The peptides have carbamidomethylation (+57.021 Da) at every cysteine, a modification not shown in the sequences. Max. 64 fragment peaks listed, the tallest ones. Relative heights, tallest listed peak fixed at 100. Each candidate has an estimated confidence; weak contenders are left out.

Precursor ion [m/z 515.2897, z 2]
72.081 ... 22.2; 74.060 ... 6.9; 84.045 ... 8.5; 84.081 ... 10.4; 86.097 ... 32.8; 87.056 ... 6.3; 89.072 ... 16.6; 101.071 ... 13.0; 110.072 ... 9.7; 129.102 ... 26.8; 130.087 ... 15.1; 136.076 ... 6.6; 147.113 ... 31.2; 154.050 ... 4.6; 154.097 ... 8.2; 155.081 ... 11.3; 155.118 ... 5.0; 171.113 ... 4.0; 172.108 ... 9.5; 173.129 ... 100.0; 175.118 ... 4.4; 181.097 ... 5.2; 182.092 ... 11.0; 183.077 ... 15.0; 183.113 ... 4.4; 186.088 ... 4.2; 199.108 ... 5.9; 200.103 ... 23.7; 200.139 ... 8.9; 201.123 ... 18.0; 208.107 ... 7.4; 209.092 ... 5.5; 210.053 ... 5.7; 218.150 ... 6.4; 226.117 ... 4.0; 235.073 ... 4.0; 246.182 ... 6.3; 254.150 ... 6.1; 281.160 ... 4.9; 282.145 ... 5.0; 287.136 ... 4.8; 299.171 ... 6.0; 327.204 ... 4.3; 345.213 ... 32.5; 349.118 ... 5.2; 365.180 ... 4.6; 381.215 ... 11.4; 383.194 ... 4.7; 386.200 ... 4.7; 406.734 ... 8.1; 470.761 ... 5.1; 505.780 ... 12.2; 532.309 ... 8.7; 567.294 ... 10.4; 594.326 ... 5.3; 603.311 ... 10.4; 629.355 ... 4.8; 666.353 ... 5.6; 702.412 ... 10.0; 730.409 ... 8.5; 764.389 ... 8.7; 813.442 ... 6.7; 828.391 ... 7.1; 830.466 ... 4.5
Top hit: AQQGIANSLK, 90%
Elemental formula: C43H76N14O15
Theoretical neutral mass: 1028.5615 Da
Precursor mass error: +3.3 ppm
Explained intensity: 37%
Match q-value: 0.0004
Measured neutral mass: 1028.565 Da
Annotation:
| m/z | ion |
|---|---|
| 147.113 | y1 |
| 532.309 | y5 |
| 702.412 | y7 |
| 830.466 | y8 |
| 200.103 | b2 |
| 129.102 | y1-H2O |
| 130.087 | y1-NH3 |
| 813.442 | y8-NH3 |
| 406.734 | y8-H2O^2 |
| 470.761 | y9-H2O^2 |
| 182.092 | b2-H2O |
| 183.077 | b2-NH3 |
| 172.108 | a2 |
| 299.171 | QGI internal |
| 386.200 | IANS internal |
| 84.045 | Q-NH3 immonium |
| 84.081 | K-NH3 immonium |
| 86.097 | L/I immonium |
| 87.056 | N immonium |
| 101.071 | Q immonium |

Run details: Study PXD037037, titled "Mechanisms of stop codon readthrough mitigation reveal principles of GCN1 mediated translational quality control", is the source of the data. The study covers Caenorhabditis elegans and Homo sapiens. The protease used was trypsin. How were the spectra acquired? On Q Exactive HF, using HCD.